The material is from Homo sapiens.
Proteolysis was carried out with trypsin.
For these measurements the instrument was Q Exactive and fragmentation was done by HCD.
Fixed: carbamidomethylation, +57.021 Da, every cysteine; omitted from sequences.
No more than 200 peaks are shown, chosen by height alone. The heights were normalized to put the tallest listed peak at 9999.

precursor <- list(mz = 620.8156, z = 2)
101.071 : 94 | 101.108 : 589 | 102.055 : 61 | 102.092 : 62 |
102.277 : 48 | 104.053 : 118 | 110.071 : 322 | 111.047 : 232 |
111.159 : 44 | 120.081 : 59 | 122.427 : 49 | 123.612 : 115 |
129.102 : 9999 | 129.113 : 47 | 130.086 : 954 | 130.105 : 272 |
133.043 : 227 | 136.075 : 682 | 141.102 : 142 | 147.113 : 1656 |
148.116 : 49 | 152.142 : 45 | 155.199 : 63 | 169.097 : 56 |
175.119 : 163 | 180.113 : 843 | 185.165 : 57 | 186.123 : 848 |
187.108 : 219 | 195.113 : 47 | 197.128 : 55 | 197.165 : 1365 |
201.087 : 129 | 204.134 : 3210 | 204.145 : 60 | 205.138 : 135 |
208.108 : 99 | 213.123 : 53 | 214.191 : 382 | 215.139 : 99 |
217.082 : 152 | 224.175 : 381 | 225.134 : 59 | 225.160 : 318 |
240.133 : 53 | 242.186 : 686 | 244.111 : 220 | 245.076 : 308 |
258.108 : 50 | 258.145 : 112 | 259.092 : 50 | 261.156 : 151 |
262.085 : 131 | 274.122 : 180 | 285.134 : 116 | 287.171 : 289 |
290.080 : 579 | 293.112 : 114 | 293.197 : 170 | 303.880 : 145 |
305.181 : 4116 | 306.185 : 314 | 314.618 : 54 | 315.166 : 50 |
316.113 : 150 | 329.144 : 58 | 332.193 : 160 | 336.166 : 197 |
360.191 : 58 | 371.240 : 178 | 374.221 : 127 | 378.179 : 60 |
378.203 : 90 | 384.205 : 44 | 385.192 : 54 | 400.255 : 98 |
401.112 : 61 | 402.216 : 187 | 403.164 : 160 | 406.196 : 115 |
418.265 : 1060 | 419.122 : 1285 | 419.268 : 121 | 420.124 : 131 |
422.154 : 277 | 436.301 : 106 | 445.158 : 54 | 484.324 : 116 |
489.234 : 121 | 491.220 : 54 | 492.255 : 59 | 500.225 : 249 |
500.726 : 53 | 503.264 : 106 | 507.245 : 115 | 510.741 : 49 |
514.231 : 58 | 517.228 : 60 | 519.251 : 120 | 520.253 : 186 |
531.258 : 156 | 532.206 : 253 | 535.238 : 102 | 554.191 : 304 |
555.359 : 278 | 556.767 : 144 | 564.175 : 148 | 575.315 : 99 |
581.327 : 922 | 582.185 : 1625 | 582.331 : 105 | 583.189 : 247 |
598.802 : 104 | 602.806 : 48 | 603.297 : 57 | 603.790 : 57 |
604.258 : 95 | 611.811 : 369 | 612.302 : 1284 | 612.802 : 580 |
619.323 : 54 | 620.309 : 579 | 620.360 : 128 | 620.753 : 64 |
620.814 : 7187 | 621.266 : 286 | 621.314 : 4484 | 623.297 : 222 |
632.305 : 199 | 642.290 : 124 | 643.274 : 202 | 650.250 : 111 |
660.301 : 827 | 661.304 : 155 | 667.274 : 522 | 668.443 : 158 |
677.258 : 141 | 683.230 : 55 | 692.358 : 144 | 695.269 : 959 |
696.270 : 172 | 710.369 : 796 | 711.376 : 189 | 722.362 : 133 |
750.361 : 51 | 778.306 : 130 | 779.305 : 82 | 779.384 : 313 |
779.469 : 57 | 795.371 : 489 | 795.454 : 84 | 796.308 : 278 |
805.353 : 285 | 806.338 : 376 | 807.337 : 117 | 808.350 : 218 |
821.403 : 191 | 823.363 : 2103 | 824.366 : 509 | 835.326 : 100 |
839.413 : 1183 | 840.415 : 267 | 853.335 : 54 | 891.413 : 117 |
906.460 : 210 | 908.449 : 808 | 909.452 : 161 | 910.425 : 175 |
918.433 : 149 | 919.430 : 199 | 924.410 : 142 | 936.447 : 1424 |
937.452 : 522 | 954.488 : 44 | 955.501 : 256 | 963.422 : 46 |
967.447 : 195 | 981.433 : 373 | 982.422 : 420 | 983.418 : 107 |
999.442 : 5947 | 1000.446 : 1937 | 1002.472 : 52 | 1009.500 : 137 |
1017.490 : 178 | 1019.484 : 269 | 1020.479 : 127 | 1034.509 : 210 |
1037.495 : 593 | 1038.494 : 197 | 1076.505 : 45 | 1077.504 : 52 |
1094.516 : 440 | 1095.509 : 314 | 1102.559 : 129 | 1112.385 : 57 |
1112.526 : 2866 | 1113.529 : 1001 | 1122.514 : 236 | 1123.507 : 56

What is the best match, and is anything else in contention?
{"KICEEYITGK": 0.99}

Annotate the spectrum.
{"101.11": "a1", "102.06": "E immonium", "129.10": "y1-H2O", "130.09": "y1-NH3", "130.11": "y1-H2O iso1", "133.04": "C(cam) immonium", "136.08": "Y immonium", "147.11": "y1", "148.12": "y1 iso1", "186.12": "y2-H2O", "187.11": "y2-NH3", "197.13": "int IT-H2O", "204.13": "y2", "205.14": "y2 iso1", "214.19": "a2", "215.14": "int IT", "224.18": "b2-H2O", "225.16": "b2-NH3", "242.19": "b2", "259.09": "int EE", "262.09": "int CE-CO", "274.12": "int IC", "287.17": "y3-H2O", "290.08": "int CE", "293.11": "int EY", "305.18": "y3", "306.19": "y3 iso1", "360.19": "int YIT-H2O", "374.22": "a3", "378.20": "int YIT", "384.21": "b3-H2O", "385.19": "b3-NH3", "400.26": "y4-H2O", "401.11": "int CEE-H2O", "402.22": "b3", "403.16": "int ICE", "406.20": "int EYI", "418.27": "y4", "419.12": "int CEE", "419.27": "y4 iso1", "420.12": "int CEE iso1", "422.15": "int EEY", "491.22": "y8-H2O++", "500.23": "y8++", "500.73": "y8++ iso1", "503.26": "a4", "507.25": "int EYIT", "510.74": "b8-NH3++", "514.23": "b4-NH3", "519.25": "b8++", "531.26": "b4", "532.21": "int ICEE", "535.24": "int EEYI", "556.77": "y9++", "581.33": "y5", "582.19": "int CEEY", "582.33": "y5 iso1", "583.19": "int CEEY iso1", "611.81": "precursor-H2O++", "612.30": "precursor-NH3++", "612.80": "precursor-NH3++ iso1", "620.81": "precursor++", "621.31": "precursor++ iso1", "632.31": "a5", "642.29": "b5-H2O", "643.27": "b5-NH3", "660.30": "b5", "661.30": "b5 iso1", "692.36": "y6-H2O", "710.37": "y6", "711.38": "y6 iso1", "795.37": "a6", "805.35": "b6-H2O", "806.34": "b6-NH3", "807.34": "b6-NH3 iso1", "821.40": "y7-H2O", "823.36": "b6", "824.37": "b6 iso1", "839.41": "y7", "840.42": "y7 iso1", "908.45": "a7", "909.45": "a7 iso1", "918.43": "b7-H2O", "936.45": "b7", "937.45": "b7 iso1", "981.43": "y8-H2O", "982.42": "y8-NH3", "983.42": "y8-NH3 iso1", "999.44": "y8", "1000.45": "y8 iso1", "1009.50": "a8", "1019.48": "b8-H2O", "1020.48": "b8-H2O iso1", "1037.50": "b8", "1038.49": "b8 iso1", "1076.51": "b9-H2O", "1077.50": "b9-H2O iso1", "1094.52": "b9", "1112.53": "y9", "1113.53": "y9 iso1"}

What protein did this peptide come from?
Protein unc-45 homolog B (UNC45B, Q8IWX7), residues 377 to 386.

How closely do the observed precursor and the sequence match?
A theoretical m/z of 620.8157 puts the error at -0.2 ppm.

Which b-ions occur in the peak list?
b2, b3, b4, b5, b6, b7, b8 and b9.